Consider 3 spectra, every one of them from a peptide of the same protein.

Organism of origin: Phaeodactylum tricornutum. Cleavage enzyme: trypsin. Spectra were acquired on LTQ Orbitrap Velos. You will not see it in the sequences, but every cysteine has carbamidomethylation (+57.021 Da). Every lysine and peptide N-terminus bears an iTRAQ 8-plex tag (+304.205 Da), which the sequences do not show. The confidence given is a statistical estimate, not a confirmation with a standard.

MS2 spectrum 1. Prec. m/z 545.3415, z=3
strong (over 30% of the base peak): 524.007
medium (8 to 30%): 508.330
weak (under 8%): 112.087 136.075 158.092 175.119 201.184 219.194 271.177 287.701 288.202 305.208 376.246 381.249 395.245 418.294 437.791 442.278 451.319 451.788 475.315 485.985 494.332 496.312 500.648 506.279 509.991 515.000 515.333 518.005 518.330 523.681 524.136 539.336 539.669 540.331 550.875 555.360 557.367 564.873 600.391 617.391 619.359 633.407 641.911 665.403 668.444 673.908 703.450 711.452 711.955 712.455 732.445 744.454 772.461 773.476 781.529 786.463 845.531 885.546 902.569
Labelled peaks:
immonium R-NH3	112.087
y1-NH3	158.092
y1	175.119
y2-NH3	271.177
b2^2+	287.701
y2	288.202
b4^2+	395.245
b1	418.294
y4-CH4SO	442.278
b5^2+	451.788
y4	506.279
b6^2+	508.330
prec-CH4SO^3+	524.007
prec-H2O^3+	539.336
prec-NH3^3+	539.669
y5-CH4SO	555.360
b2-NH3	557.367
b7^2+	564.873
b8^2+	600.391
y5	619.359
b9-NH3^2+	665.403
y6-CH4SO	668.444
b9^2+	673.908
y6	732.445
b4-NH3	772.461
y7-CH4SO	781.529
y7	845.531
b5-NH3	885.546
b5	902.569
Peptide matches: {"LRSQLILAM(+15.99)LR": "firm"}

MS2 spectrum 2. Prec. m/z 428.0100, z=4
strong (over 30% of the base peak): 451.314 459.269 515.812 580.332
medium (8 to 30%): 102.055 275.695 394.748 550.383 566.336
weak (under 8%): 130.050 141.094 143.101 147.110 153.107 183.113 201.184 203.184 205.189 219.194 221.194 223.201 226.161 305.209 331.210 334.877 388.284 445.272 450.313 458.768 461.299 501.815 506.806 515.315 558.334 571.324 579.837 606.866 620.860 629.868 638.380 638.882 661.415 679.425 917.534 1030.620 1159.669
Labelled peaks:
immonium E	102.055
y1^2+	226.161
y2^2+	275.695
whole tag	305.209
y3-H2O^2+	331.210
b4^2+	394.748
y1	451.314
b5^2+	459.269
b6-H2O^2+	506.806
b6^2+	515.812
y2	550.383
b7-H2O^2+	571.324
b7^2+	580.332
b8-H2O^2+	620.860
b8^2+	629.868
y3-H2O	661.415
y3	679.425
b5	917.534
b6	1030.620
b7	1159.669
Peptide matches: {"LRVDEIEVK": "good"}

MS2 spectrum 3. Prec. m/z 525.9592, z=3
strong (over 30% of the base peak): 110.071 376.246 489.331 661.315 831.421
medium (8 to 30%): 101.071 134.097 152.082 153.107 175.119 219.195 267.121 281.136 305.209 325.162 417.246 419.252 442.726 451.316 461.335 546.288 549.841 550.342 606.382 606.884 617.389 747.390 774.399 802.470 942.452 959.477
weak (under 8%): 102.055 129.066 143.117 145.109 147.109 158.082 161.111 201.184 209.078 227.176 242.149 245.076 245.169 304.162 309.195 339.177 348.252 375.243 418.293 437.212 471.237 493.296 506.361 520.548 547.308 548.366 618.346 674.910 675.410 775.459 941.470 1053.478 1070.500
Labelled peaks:
immonium Q	101.071
immonium E	102.055
y1	175.119
internal LQ	242.149
internal DE	245.076
y2	304.162
a1	348.252
b1	376.246
y3	417.246
a2	461.335
y8-H2O^2+	471.237
b2	489.331
y4	546.288
b3	617.389
y5	661.315
y6	774.399
b5	802.470
y7	831.421
y8-H2O	941.470
y8-NH3	942.452
y8	959.477
y9-NH3	1070.500
Peptide matches: {"ALQQGLDELER": "firm"}

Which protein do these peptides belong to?
Acetyl-coa carboxylase (ACC1, B7G7S4).